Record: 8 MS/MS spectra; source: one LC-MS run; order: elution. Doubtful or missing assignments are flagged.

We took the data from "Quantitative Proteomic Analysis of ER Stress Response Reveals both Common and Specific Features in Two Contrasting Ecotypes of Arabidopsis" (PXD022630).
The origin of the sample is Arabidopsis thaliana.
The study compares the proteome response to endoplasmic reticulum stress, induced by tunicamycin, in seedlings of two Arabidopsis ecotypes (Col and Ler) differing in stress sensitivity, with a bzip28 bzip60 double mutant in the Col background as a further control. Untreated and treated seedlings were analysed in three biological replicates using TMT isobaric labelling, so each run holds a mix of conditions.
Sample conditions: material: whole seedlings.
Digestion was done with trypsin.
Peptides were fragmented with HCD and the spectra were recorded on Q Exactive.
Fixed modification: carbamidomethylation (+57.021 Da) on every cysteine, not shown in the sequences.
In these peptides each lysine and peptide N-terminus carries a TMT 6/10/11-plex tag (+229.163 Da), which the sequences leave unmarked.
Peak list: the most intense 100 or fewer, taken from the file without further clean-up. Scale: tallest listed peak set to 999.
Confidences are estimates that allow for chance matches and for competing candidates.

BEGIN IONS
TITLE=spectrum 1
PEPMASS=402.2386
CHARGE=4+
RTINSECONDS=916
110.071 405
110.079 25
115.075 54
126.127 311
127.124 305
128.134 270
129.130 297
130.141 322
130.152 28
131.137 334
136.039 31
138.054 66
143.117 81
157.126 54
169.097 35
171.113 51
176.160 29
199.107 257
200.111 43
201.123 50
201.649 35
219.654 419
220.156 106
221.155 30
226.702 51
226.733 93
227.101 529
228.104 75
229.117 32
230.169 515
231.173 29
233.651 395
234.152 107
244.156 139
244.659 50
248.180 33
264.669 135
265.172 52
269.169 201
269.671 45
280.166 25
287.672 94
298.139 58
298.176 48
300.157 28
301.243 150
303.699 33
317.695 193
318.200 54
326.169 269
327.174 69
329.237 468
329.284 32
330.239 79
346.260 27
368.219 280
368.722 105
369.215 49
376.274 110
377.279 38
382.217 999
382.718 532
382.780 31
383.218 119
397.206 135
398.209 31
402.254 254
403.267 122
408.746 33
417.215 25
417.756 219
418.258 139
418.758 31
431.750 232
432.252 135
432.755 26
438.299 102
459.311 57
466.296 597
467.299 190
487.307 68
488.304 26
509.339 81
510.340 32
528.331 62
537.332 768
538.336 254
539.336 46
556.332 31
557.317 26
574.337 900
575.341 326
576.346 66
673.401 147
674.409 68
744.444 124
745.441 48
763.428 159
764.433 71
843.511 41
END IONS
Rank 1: VHAPEVAVDT[Dehydrated]K
ID confidence: 85%
Runners-up: VHAPEVAVD[Dehydrated]TK - 5%
Modified residues: dehydration on T10
Molecular formula: C67[13C]8H122N16[15N]2O20
Intensity explained: 81%
Cleavages seen: 10 of 10
Ions assigned, assuming the first: y1 = 376.274, y2 = 459.311, y3 = 574.337, y3²⁺ = 287.672, y4 = 673.401, y5 = 744.444, y6 = 843.511, b1 = 329.237, b2 = 466.296, b2²⁺ = 233.651, b3 = 537.332, b3²⁺ = 269.169, b4²⁺ = 317.695, b5 = 763.428, b5²⁺ = 382.217, b6²⁺ = 431.750, y2-H2O²⁺ = 221.155, y3-H2O = 556.332, a1 = 301.243, a2 = 438.299, a3 = 509.339, int. VA-CO = 143.117, int. AP = 169.097, int. VA = 171.113, int. PE-CO = 199.107, int. EV-CO = 201.123, int. PE = 227.101, int. EV = 229.117, int. APE = 298.139, int. EVA = 300.157, int. PEV = 326.169, int. APEV = 397.206, imm H = 110.071, intact tag = 230.169, reporter ion = 126.127, reporter ion = 127.124, reporter ion = 128.134, reporter ion = 129.130, reporter ion = 130.141, reporter ion = 131.137, int. PE-CO isotope = 200.111, int. PE isotope = 228.104, intact tag isotope = 231.173, b2²⁺ isotope = 234.152, b3²⁺ isotope = 269.671, b4²⁺ isotope = 318.200, int. PEV isotope = 327.174, b1 isotope = 330.239, y1 isotope = 377.279, b5²⁺ isotope = 382.718, b5²⁺ 2nd isotope = 383.218, int. APEV isotope = 398.209, b6²⁺ isotope = 432.252, b6²⁺ 2nd isotope = 432.755, b2 isotope = 467.299, a3 isotope = 510.340, b3 isotope = 538.336, b3 2nd isotope = 539.336, y3 isotope = 575.341, y3 2nd isotope = 576.346, y4 isotope = 674.409, y5 isotope = 745.441, b5 isotope = 764.433

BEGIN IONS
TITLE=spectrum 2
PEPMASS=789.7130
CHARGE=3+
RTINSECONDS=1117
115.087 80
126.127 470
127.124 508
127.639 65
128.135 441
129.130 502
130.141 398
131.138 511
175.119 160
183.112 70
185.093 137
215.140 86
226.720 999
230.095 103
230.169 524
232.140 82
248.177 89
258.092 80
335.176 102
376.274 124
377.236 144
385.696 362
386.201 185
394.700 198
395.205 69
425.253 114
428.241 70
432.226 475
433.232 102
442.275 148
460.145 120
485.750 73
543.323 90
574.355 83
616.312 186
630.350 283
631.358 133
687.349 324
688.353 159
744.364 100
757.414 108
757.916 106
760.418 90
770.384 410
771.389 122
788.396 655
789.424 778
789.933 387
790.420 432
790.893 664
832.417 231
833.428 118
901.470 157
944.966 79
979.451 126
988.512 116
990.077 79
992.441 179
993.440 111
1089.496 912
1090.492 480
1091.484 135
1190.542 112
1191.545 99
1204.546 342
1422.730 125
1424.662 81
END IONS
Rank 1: SDPSATLSSTTPCSDSTPLGR as its M+1 isotope
ID confidence: 99%
Modified residues: only the fixed ones
Molecular formula: C93[13C]4H161N26[15N]O39S
Intensity explained: 57%
Cleavages seen: 13 of 20
Ions assigned: y1 = 175.119, y2 = 232.140, y4 = 442.275, y5 = 543.323, y6 = 630.350, y8 = 832.417, y9 = 992.441, y10 = 1089.496, y11 = 1190.542, b2 = 432.226, b4 = 616.312, b5 = 687.349, b8 = 988.512, y4-NH3 = 425.253, b6-H2O = 770.384, int. PS = 185.093, int. TL = 215.140, int. PC-CO = 230.095, int. PC = 258.092, int. PCSD = 460.145, intact tag = 230.169, reporter ion = 126.127, reporter ion = 127.124, reporter ion = 128.135, reporter ion = 129.130, reporter ion = 130.141, reporter ion = 131.138, b2 isotope = 433.232, y6 isotope = 631.358, b5 isotope = 688.353, b6-H2O isotope = 771.389, y8 isotope = 833.428, y9 isotope = 993.440, y10 isotope = 1090.492, y10 2nd isotope = 1091.484, y11 isotope = 1191.545

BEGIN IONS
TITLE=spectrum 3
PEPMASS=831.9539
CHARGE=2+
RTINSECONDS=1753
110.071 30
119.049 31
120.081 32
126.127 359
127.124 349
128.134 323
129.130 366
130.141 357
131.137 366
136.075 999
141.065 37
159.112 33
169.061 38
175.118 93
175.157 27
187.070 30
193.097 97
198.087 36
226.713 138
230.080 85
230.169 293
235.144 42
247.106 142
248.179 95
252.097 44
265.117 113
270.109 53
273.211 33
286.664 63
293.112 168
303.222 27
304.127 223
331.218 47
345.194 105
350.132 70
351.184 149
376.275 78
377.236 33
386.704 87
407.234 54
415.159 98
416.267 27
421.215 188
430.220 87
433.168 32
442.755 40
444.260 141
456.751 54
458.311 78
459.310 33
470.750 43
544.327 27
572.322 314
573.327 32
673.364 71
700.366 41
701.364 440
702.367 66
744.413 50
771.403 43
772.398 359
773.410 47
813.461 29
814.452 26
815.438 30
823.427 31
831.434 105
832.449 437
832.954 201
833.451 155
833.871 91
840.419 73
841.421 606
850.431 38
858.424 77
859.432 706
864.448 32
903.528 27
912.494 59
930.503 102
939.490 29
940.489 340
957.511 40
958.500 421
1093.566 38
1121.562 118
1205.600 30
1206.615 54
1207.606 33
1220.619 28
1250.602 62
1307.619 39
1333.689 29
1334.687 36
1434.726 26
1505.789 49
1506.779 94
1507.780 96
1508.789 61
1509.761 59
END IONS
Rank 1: TLCSASLQDIVAR
ID confidence: 50%
Ions assigned: y1 = 175.118, y4 = 458.311, y7 = 814.452, b1 = 331.218, b9 = 1205.600, y8-NH3²⁺ = 442.755, b4-H2O = 673.364, b5-H2O = 744.413, a1 = 303.222, parent-NH3²⁺ = 823.427, intact tag = 230.169, reporter ion = 126.127, reporter ion = 127.124, reporter ion = 128.134, reporter ion = 129.130, reporter ion = 130.141, reporter ion = 131.137, y4 isotope = 459.310

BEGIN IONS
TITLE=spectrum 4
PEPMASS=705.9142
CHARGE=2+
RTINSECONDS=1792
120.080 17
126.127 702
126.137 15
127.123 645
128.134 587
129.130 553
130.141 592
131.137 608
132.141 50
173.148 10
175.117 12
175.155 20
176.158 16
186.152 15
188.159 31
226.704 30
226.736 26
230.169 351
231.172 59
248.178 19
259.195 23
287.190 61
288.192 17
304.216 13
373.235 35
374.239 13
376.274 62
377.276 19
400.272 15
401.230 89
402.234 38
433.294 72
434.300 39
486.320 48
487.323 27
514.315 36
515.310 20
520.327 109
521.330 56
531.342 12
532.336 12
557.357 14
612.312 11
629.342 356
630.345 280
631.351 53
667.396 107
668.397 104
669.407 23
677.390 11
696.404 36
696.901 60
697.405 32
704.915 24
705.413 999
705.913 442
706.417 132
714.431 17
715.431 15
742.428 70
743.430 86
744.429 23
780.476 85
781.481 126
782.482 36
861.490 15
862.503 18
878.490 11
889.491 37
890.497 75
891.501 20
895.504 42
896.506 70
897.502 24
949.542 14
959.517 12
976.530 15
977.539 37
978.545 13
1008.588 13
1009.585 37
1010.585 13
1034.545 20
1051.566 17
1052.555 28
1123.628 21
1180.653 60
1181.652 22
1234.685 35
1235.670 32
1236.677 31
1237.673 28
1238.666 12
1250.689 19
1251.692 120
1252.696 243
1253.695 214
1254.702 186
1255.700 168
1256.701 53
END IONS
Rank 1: GNLDIFSGK as its M+2 isotope
ID confidence: 99%
Modified residues: only the fixed ones
Molecular formula: C58[13C]8H107N13[15N]2O18
Intensity explained: 83%
Cleavages seen: 8 of 8
Ions assigned: y1 = 376.274, y2 = 433.294, y3 = 520.327, y4 = 667.396, y5 = 780.476, y6 = 895.504, y7 = 1008.588, b1 = 287.190, b2 = 401.230, b3 = 514.315, b4 = 629.342, b5 = 742.428, b6 = 889.491, b7 = 976.530, b4-NH3 = 612.312, a1 = 259.195, a2 = 373.235, a3 = 486.320, a5 = 714.431, a6 = 861.490, parent²⁺ = 704.915, imm F = 120.080, intact tag = 230.169, reporter ion = 126.127, reporter ion = 126.137, reporter ion = 127.123, reporter ion = 128.134, reporter ion = 129.130, reporter ion = 130.141, reporter ion = 131.137, reporter ion isotope = 132.141, intact tag isotope = 231.172, b1 isotope = 288.192, a2 isotope = 374.239, y1 isotope = 377.276, b2 isotope = 402.234, y2 isotope = 434.300, a3 isotope = 487.323, b3 isotope = 515.310, y3 isotope = 521.330, b4 isotope = 630.345, b4 2nd isotope = 631.351, y4 isotope = 668.397, y4 2nd isotope = 669.407, parent²⁺ isotope = 705.413, parent²⁺ 2nd isotope = 705.913, parent²⁺ 3rd isotope = 706.417, a5 isotope = 715.431, b5 isotope = 743.430, b5 2nd isotope = 744.429, y5 isotope = 781.481, y5 2nd isotope = 782.482, a6 isotope = 862.503, b6 isotope = 890.497, b6 2nd isotope = 891.501, y6 isotope = 896.506, y6 2nd isotope = 897.502, b7 isotope = 977.539, b7 2nd isotope = 978.545, y7 isotope = 1009.585, y7 2nd isotope = 1010.585

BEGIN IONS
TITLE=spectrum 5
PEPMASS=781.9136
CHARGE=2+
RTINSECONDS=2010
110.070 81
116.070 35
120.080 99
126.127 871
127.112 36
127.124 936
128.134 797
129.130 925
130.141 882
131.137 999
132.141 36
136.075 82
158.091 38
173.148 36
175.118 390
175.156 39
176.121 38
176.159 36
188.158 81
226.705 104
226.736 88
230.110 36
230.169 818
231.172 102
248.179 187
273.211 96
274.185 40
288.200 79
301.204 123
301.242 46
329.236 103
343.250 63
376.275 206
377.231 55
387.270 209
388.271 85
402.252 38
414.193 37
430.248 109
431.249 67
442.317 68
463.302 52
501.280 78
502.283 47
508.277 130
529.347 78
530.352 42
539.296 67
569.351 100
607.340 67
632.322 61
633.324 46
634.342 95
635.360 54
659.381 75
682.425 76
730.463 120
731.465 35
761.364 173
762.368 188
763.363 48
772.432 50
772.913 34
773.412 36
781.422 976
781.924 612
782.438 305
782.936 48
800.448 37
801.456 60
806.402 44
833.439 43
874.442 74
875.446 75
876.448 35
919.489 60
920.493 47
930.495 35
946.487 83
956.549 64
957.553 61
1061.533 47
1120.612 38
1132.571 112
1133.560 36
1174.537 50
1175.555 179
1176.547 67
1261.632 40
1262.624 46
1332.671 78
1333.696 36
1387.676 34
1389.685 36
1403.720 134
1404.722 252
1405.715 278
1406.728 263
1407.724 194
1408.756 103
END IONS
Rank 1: AEAMELAN[Deamidated]DLVR as its M+1 isotope
ID confidence: 75%
Runners-up: AEAMELANDLVR as its M+2 isotope - 15%
Ions assigned, assuming the first: y1 = 175.118, y2 = 274.185, y3 = 387.270, y7 = 801.456, y8 = 930.495, y9 = 1061.533, y10 = 1132.571, y11 = 1261.632, b1 = 301.204, b2 = 430.248, b3 = 501.280, b4 = 632.322, b5 = 761.364, b6 = 874.442, b9 = 1175.555, b11 = 1387.676, y1-NH3 = 158.091, a1 = 273.211, a2 = 402.252, parent-H2O²⁺ = 772.432, parent-NH3²⁺ = 772.913, intact tag = 230.169, reporter ion = 126.127, reporter ion = 127.124, reporter ion = 128.134, reporter ion = 129.130, reporter ion = 130.141, reporter ion = 131.137, reporter ion isotope = 132.141, y1 isotope = 176.121, intact tag isotope = 231.172, y3 isotope = 388.271, b2 isotope = 431.249, b3 isotope = 502.283, b4 isotope = 633.324, b5 isotope = 762.368, b5 2nd isotope = 763.363, parent-NH3²⁺ isotope = 773.412, b6 isotope = 875.446, b6 2nd isotope = 876.448, y10 isotope = 1133.560, b9 isotope = 1176.547, y11 isotope = 1262.624

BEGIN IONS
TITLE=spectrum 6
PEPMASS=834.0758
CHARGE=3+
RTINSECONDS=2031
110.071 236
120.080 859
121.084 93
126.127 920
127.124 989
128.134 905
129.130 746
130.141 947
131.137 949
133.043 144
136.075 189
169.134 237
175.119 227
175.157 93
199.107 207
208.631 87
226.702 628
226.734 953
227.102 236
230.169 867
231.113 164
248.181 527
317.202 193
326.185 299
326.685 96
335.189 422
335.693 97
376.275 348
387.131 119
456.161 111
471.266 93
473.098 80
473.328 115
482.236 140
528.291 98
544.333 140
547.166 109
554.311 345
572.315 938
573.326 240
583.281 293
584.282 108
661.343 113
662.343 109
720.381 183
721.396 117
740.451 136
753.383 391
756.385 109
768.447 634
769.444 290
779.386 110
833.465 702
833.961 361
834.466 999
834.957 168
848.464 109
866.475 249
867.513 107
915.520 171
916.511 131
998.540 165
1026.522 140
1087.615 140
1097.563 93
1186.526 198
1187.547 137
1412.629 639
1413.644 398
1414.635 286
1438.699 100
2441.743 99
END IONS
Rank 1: SPGTPVFTAPECCLGITYSGR as its M+1 isotope
ID confidence: 99%
Modified residues: only the fixed ones
Molecular formula: C106[13C]4H172N27[15N]O34S2
Intensity explained: 66%
Cleavages seen: 13 of 20
Ions assigned: y1 = 175.119, y4 = 482.236, y5 = 583.281, y7 = 753.383, y8 = 866.475, y9 = 1026.522, y10 = 1186.526, y12 = 1412.629, b1 = 317.202, b3 = 471.266, b4 = 572.315, b6 = 768.447, b7 = 915.520, b9 = 1087.615, y8-H2O = 848.464, b4-H2O = 554.311, b8-H2O = 998.540, a4 = 544.333, a6 = 740.451, int. TP = 199.107, int. PE = 227.102, int. PEC = 387.131, int. PECC = 547.166, imm F = 120.080, imm C(cam) = 133.043, imm Y = 136.075, intact tag = 230.169, reporter ion = 126.127, reporter ion = 127.124, reporter ion = 128.134, reporter ion = 129.130, reporter ion = 130.141, reporter ion = 131.137, imm F isotope = 121.084, b4 isotope = 573.326, y5 isotope = 584.282, b6 isotope = 769.444, b7 isotope = 916.511, y10 isotope = 1187.547, y12 isotope = 1413.644, y12 2nd isotope = 1414.635

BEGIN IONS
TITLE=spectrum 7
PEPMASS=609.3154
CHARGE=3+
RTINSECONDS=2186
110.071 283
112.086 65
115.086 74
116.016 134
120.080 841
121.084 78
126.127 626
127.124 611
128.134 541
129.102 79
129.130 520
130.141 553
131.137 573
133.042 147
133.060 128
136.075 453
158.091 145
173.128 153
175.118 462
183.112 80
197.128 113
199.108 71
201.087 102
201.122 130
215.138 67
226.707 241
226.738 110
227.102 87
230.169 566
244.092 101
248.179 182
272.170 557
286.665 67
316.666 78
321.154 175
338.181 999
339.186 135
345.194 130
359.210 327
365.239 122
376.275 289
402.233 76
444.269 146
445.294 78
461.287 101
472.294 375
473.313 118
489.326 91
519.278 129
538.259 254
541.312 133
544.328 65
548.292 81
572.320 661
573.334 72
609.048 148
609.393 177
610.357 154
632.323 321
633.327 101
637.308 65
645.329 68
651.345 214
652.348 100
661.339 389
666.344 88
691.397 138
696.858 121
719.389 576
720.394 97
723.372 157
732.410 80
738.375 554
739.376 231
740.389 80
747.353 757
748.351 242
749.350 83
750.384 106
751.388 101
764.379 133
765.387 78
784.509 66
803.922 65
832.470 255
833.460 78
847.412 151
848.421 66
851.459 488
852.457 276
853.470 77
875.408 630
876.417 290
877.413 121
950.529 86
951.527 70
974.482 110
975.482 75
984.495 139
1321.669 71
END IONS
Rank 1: ELCDQVLSLAEYR as its M+1 isotope
ID confidence: 99%
Modified residues: only the fixed ones
Molecular formula: C76[13C]4H130N19[15N]O26S
Intensity explained: 57%
Cleavages seen: 11 of 12
Ions assigned: y1 = 175.118, y2 = 338.181, y4 = 538.259, y5 = 651.345, y6 = 738.375, y7 = 851.459, y8 = 950.529, b1 = 359.210, b2 = 472.294, b3 = 632.323, b4 = 747.353, b5 = 875.408, b6 = 974.482, y1-NH3 = 158.091, y2-NH3 = 321.154, a5 = 847.412, imm R-NH3 = 112.086, imm C(cam) = 133.042, imm Y = 136.075, intact tag = 230.169, reporter ion = 126.127, reporter ion = 127.124, reporter ion = 128.134, reporter ion = 129.130, reporter ion = 130.141, reporter ion = 131.137, y2 isotope = 339.186, b3 isotope = 633.327, y5 isotope = 652.348, y6 isotope = 739.376, y6 2nd isotope = 740.389, b4 isotope = 748.351, b4 2nd isotope = 749.350, a5 isotope = 848.421, y7 isotope = 852.457, y7 2nd isotope = 853.470, b5 isotope = 876.417, b5 2nd isotope = 877.413, y8 isotope = 951.527, b6 isotope = 975.482

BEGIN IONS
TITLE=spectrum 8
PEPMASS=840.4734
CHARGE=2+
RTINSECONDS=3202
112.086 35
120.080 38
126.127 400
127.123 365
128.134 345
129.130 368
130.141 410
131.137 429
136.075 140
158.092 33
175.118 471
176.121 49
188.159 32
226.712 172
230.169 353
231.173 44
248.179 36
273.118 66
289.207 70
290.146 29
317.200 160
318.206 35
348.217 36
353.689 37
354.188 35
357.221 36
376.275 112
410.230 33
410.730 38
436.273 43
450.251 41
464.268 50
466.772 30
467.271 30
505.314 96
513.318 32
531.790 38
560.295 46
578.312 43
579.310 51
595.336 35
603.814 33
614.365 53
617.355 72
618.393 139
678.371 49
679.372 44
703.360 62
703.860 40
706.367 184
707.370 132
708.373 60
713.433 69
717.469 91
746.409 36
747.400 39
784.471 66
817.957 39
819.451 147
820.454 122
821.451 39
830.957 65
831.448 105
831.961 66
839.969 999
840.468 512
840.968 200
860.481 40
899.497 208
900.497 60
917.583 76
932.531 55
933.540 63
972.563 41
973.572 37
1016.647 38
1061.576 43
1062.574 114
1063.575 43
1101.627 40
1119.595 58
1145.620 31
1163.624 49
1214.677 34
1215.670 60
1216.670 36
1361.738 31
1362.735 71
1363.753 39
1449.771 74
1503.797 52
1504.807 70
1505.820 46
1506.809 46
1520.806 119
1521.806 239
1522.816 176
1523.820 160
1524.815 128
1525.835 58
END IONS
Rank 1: SFNQLIETLIDR as its M+2 isotope
ID confidence: 99%
Modified residues: only the fixed ones
Molecular formula: C72[13C]4H125N18[15N]O23
Intensity explained: 55%
Cleavages seen: 9 of 11
Ions assigned: y1 = 175.118, y2 = 290.146, y5 = 617.355, y6 = 746.409, y8 = 972.563, y10 = 1214.677, y11 = 1361.738, b1 = 317.200, b2 = 464.268, b3 = 578.312, b4 = 706.367, b5 = 819.451, b6 = 932.531, b7 = 1061.576, b11 = 1503.797, y1-NH3 = 158.092, y2-NH3 = 273.118, b3-H2O = 560.295, b8-NH3 = 1145.620, a1 = 289.207, a2 = 436.273, a4 = 678.371, parent-NH3²⁺ = 830.957, imm R-NH3 = 112.086, imm F = 120.080, intact tag = 230.169, reporter ion = 126.127, reporter ion = 127.123, reporter ion = 128.134, reporter ion = 129.130, reporter ion = 130.141, reporter ion = 131.137, y1 isotope = 176.121, intact tag isotope = 231.173, b1 isotope = 318.206, b3 isotope = 579.310, a4 isotope = 679.372, b4 isotope = 707.370, b4 2nd isotope = 708.373, y6 isotope = 747.400, b5 isotope = 820.454, b5 2nd isotope = 821.451, parent-NH3²⁺ isotope = 831.448, parent-NH3²⁺ 2nd isotope = 831.961, b6 isotope = 933.540, y8 isotope = 973.572, b7 isotope = 1062.574, b7 2nd isotope = 1063.575, y10 isotope = 1215.670, y10 2nd isotope = 1216.670, y11 isotope = 1362.735, y11 2nd isotope = 1363.753, b11 isotope = 1504.807, b11 2nd isotope = 1505.820, b11 3rd isotope = 1506.809